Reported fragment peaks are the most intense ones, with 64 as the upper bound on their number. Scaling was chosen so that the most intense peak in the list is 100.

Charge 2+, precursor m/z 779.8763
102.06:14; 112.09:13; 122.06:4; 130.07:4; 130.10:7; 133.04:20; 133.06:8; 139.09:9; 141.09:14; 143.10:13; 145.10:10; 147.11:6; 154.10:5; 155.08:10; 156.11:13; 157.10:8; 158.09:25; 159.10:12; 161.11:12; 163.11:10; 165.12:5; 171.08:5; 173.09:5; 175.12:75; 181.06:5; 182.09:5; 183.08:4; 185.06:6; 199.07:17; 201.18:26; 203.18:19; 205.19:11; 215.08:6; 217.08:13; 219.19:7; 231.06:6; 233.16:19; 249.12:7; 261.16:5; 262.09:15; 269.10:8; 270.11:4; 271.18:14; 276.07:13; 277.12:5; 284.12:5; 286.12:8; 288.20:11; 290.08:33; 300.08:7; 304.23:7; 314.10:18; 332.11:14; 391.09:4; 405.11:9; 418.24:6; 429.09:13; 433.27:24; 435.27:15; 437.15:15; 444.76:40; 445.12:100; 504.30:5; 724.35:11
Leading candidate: [+304.2054]-QATDDC[+57.0215]EFLR (99%)
Modified residues: an iTRAQ 8-plex tag on the N-terminus and carbamidomethylation on C6
Molecular formula: C58[13C]7H103N18[15N]O23S
Calculated mass: 1557.7400 Da
Precursor error: -1.3 ppm
Share of listed intensity explained: 33%
Backbone bonds with an ion: 5 of 9
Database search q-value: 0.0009
Measured neutral mass: 1557.738 Da
Residues whose order the peaks leave open: A2-D5, C6-E7
Fragment annotation: y1 +R = 175.12; y2 +L = 288.20; y3 +F = 435.27; y5 +C[+57.0215]E = 724.35; b1 +[+304.2054]-Q = 433.27; y1-NH3 = 158.09; y2-NH3 = 271.18; y3-NH3 = 418.24; internal-TDD-H2O = 314.10; internal-TDD = 332.11; internal-DDC[+57.0215] = 391.09; internal-DC[+57.0215]E = 405.11; internal-C[+57.0215]EF = 437.15; immonium E = 102.06; immonium R-NH3 = 112.09; immonium C(cam) = 133.04

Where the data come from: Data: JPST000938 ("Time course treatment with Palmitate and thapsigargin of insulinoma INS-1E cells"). Sample source (organism): Rattus rattus. Conditions of this sample: material: INS-1E insulinoma cells; strain: INS-1E. Protein cleavage by trypsin. Instrument = LTQ Orbitrap Velos; fragmentation = HCD.